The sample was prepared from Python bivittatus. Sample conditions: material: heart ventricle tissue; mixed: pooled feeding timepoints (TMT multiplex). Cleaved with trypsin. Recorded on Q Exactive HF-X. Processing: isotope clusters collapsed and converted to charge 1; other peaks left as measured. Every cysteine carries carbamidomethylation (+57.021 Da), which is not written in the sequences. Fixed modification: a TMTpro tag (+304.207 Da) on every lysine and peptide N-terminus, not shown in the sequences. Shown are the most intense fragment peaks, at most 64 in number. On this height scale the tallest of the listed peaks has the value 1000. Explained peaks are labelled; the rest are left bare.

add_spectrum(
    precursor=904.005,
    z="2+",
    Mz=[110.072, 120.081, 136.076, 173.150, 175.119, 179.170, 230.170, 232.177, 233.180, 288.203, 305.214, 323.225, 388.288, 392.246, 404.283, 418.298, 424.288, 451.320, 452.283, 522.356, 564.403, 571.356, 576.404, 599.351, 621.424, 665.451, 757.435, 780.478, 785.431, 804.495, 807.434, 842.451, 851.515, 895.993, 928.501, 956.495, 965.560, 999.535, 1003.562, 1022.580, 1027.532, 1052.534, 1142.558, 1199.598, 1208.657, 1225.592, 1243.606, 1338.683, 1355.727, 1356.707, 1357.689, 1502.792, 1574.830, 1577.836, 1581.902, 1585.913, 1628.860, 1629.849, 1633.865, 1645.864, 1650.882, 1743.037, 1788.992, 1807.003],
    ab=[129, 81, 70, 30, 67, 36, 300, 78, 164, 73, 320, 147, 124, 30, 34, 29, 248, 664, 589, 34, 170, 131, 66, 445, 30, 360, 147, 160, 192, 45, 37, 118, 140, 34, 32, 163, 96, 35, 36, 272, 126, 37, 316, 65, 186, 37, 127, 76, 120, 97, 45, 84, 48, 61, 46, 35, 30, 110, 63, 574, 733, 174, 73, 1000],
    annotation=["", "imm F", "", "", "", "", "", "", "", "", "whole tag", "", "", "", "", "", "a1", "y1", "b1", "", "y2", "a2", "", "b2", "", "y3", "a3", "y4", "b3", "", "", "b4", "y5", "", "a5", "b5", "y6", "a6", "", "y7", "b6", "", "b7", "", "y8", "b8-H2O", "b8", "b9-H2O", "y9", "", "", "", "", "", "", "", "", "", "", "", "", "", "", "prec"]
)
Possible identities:
- FFWGNADTLK | 0.99
Chemical formula: C74[13C]14H129N15[15N]4O21 | Monoisotopic mass: 1805.9962 Da | Share of listed intensity explained: 62% | Cleavages seen: 9 of 9 | Species: Python bivittatus | Precursor neutral mass: 1805.995 Da | Order not shown by the fragments: none